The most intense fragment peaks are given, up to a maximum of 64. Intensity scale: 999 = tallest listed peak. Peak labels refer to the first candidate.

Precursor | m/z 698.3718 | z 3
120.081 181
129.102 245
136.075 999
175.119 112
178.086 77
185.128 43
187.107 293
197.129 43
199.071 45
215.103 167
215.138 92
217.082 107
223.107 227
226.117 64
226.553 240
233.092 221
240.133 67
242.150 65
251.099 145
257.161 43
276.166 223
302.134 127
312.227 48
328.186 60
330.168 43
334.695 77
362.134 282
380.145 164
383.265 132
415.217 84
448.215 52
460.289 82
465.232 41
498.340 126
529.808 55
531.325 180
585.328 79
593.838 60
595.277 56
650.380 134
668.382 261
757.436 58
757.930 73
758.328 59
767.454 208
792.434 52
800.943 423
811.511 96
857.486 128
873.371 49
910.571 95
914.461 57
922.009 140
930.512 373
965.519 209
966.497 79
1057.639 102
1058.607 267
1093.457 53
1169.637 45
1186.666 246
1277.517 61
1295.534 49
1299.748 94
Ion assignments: Imm-Y 136.075; y14++ 800.943; y8 930.512; int. DV-CO 187.107; b3-H2O 362.134; y9 1058.607; y6 668.382; y10 1186.666; a2 223.107; y2 276.166; b2-H2O 233.092; y17++ 965.519; y7 767.454; y5 531.325; int. DV 215.103; b3 380.145; b2 251.099; y16++ 922.009; y11++ 650.380; y15++ 857.486; int. SDV 302.134; y1 175.119; int. SE 217.082; y11 1299.748; int. LT 215.138; int. ISDV 415.217; y4 460.289; y10-NH3++ 585.328; y6++ 334.695; int. IQ 242.150; int. DVI 328.186; y10++ 593.838; y9++ 529.808; y14-NH3++ 792.434; int. SE-H2O 199.071; y10-NH3 1169.637; y5-H2O++ 257.161; int. AL 185.128; int. LT-H2O 197.129; int. SEI 330.168
Peptide call: YSEISDVIQKYVHAALTR (confidence 0.99)
Modified residues: none
Mass error: -0.8 ppm
Matched intensity: 76%
Bonds covered: 14 of 17
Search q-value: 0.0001
Taxon: Fervidobacterium pennivorans

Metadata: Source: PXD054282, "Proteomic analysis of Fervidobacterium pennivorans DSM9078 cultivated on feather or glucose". The sample originates from Fervidobacterium pennivorans DSM 9078. Recorded for this sample: strain: DSM 9078; genome: CP003260. Protease: trypsin. What were the spectra measured on? Orbitrap Exploris 480.